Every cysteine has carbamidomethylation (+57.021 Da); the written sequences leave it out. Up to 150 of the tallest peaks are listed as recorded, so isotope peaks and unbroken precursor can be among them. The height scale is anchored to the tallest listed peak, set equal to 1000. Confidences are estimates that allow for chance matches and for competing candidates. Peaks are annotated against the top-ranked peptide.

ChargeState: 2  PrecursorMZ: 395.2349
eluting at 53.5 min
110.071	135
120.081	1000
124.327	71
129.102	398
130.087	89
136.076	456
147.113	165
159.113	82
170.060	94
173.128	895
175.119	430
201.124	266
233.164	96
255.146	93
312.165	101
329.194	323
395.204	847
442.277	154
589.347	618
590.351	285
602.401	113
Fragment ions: 175.119 is y1 +R, 329.194 is y3 +GP, 442.277 is y4 +I, 589.347 is y5 +F, 201.124 is b2 +SI, 255.146 is y2-17, 312.165 is y3-17, 173.128 is a2, 120.081 is immonium F, 590.351 is y5 iso1
Putative peptide: SIFIGPR
Reliability: good
Formula: C37H60N10O9
Mass error: +1.0 ppm
Intensity explained: 62%
Bond coverage: 4 of 6
Neutral mass: 788.455 Da
Order taken from the database: S1-I2, G5-P6

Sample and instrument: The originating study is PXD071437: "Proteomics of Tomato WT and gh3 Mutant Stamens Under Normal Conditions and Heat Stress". The sample comes from Solanum lycopersicum. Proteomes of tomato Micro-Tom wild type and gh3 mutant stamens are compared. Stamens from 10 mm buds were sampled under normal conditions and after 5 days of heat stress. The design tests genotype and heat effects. Sample conditions: strain: Micro-Tom; material: stamens from 10 mm floral buds. The digest was prepared with trypsin. The mass spectrometer was Q Exactive.